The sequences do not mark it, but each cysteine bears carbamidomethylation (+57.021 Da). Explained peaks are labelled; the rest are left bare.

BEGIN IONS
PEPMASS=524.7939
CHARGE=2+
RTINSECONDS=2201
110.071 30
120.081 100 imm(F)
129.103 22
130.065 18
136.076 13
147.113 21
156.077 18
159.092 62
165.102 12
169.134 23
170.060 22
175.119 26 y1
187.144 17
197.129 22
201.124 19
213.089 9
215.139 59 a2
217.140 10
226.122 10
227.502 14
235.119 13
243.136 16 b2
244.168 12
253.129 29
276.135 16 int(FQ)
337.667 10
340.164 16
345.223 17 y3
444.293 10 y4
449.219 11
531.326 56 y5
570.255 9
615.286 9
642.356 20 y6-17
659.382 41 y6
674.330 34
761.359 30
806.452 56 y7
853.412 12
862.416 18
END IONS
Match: ELFQSVGIR
ID confidence: 99%
Elemental formula: C47H77N13O14; Cleavages seen: 6 of 8; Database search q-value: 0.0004; Protein: CCA tRNA nucleotidyltransferase 1, mitochondrial (TRNT1, A0A3Q1MPE4); Residues: 108-116; Organism: Bos taurus; Observed mass: 1047.573 Da; Stretches of unproven order: E1-L2, G7-I8

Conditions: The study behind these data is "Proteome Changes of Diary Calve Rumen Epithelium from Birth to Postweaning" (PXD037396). Sample source (organism): Bos taurus. Sample details: strain: Holstein; material: rumen epithelium. The digesting enzyme was trypsin. Fragmentation was carried out by HCD, with Q Exactive HF as the instrument.